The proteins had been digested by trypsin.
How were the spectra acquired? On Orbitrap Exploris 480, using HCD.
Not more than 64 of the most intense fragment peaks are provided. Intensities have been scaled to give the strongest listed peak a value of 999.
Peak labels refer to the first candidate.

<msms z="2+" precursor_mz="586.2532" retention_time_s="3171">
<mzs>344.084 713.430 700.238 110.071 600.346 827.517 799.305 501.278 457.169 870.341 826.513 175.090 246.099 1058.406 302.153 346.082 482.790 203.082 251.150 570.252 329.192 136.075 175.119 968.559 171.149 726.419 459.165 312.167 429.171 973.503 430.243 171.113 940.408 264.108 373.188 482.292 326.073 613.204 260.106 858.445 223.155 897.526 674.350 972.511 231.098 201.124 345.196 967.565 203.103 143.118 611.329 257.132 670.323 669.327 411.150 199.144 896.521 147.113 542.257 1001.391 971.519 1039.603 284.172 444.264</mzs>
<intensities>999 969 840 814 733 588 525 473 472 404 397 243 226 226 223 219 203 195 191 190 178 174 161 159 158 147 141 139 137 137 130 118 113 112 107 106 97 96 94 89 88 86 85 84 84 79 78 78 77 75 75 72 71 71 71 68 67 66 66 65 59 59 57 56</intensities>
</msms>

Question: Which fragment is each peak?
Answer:
* 175.12 = y1
* 411.15 = y3
* 613.20 = y5
* 700.24 = y6
* 799.31 = y7
* 870.34 = y8
* 1001.39 = y9
* 1058.41 = y10
* 171.11 = b2
* 302.15 = b3
* 373.19 = b4
* 143.12 = a2
* 345.20 = a4
* 260.11 = GMA internal

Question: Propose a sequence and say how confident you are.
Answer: LGMAVSSDSC[+45.9877]R (99%)
Probable second peptide in the scan: GC[+45.9877]HLLVATPGR, 2+, precursor 585.30. Ions: y3 329.19, b3 344.08, y4 430.24, b4 457.17, y5 501.28, b5 570.25, y6 600.35, y7 713.43, y8 826.51